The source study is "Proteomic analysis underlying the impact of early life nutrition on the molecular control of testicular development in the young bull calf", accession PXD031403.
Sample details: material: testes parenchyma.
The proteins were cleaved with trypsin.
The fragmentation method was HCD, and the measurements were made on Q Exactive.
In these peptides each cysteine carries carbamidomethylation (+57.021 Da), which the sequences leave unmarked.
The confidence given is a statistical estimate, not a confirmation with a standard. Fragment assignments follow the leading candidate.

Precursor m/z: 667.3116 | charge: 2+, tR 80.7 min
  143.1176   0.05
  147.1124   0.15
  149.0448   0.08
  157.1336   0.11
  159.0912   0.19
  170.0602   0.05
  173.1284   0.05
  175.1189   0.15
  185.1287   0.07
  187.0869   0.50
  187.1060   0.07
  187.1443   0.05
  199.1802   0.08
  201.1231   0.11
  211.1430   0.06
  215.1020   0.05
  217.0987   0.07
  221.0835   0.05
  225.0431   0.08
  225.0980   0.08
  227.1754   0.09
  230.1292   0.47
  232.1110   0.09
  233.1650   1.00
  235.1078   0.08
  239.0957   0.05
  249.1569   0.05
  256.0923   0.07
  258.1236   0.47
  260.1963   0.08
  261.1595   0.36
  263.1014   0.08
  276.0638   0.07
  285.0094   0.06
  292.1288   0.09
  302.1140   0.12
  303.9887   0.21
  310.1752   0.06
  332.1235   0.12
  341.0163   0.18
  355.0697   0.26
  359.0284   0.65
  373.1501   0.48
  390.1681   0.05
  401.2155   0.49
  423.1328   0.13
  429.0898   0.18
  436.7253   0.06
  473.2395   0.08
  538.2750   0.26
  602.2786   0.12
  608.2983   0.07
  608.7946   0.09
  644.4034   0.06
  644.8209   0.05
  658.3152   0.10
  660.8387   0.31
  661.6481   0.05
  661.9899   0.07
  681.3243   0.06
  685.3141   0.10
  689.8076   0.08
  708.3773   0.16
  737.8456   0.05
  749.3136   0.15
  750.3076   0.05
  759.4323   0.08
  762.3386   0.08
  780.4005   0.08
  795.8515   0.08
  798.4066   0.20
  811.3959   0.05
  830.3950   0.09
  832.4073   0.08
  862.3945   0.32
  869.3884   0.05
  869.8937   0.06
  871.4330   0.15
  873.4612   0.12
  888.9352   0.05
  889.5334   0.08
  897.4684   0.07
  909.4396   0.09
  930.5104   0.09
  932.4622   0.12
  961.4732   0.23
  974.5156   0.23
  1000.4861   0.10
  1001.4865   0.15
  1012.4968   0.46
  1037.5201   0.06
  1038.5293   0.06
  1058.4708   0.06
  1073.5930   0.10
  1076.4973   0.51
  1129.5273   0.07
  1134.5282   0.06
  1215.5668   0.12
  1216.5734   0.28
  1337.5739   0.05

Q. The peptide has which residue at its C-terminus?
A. K, lysine.

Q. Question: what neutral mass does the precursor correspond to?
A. The value is 1332.609 Da, the product of (m/z − 1.00728) and 2.

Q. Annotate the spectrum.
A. 1076.50: y8, 373.15: b3, 230.13: a2, 258.12: b2, 1012.50: y8-CH4SO, 862.39: y6, 961.47: y7, 798.41: y6-CH4SO, 159.09: imm W, 147.11: y1, 749.31: y5, 602.28: y4, 685.31: y5-CH4SO, 473.24: y3, 897.47: y7-CH4SO, 1058.47: y8-H2O, 310.18: y2, 390.17: internal-LM[Oxidation]E

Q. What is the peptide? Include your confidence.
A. AWDVLM[Oxidation]EYYK
Conf.: very strong, 99%
Other possibilities: none close

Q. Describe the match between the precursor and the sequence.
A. By calculation the m/z is 667.3103, which means an error of +2.0 ppm.

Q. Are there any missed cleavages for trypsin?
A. No missed cleavages.